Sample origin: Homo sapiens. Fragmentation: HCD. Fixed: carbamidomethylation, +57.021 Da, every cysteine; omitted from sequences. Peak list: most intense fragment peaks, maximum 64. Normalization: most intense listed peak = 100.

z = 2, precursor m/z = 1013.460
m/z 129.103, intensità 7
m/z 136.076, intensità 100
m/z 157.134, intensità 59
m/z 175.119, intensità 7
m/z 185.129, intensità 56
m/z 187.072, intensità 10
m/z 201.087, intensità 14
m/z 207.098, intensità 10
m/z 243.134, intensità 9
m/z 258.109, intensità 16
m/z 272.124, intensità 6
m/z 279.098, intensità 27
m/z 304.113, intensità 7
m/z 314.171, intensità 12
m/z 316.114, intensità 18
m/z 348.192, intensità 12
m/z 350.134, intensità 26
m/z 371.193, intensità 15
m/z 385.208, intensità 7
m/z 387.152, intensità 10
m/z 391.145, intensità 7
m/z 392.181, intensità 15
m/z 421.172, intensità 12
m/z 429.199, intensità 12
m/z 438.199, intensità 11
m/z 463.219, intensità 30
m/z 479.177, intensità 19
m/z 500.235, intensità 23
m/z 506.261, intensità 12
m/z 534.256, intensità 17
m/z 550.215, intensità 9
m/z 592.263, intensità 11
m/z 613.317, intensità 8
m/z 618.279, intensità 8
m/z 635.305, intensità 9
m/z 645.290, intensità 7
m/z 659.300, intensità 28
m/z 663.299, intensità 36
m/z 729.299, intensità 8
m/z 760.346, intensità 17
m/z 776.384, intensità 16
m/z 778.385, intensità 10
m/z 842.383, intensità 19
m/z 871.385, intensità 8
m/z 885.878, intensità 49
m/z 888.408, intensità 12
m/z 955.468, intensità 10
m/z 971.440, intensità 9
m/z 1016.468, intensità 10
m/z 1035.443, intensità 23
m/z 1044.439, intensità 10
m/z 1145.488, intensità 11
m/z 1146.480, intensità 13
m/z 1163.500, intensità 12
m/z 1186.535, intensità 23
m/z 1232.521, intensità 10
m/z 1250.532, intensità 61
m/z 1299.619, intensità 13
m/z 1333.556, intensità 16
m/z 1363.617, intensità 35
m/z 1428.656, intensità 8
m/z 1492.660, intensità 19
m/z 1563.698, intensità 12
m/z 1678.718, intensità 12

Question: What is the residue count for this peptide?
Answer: A total of 18 residues.

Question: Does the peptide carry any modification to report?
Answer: Yes. The peptide carries the following: oxidation on M10.

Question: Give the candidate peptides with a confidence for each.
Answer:
#1 ALYDAELSQM(ox)QTHISDTS (confidence 0.99)

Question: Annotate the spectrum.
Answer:
- 207.098: y2 +TS
- 659.300: y6
- 760.346: y7 +T
- 888.408: y8 +Q
- 1035.443: y9 +M(ox)
- 1163.500: y10 +Q
- 1250.532: y11 +S
- 1363.617: y12 +L
- 1492.660: y13 +E
- 1563.698: y14 +A
- 1678.718: y15 +D
- 185.129: b2 +AL
- 348.192: b3 +Y
- 463.219: b4 +D
- 534.256: b5 +A
- 663.299: b6 +E
- 776.384: b7 +L
- 304.113: y3-H2O
- 391.145: y4-H2O
- 871.385: y8-NH3
- 971.440: y9-CH4SO
- 1145.488: y10-H2O
- 1146.480: y10-NH3
- 1186.535: y11-CH4SO
- 1232.521: y11-H2O
- 1299.619: y12-CH4SO
- 1428.656: y13-CH4SO
- 645.290: b6-H2O
- 157.134: a2
- 506.261: a5
- 635.305: a6
- 187.072: DA internal
- 201.087: AE internal
- 243.134: EL internal
- 279.098: YD internal
- 314.171: AEL internal
- 316.114: DAE internal
- 350.134: YDA internal
- 392.181: LYD internal
- 429.199: DAEL internal
- 479.177: YDAE internal
- 136.076: immonium Y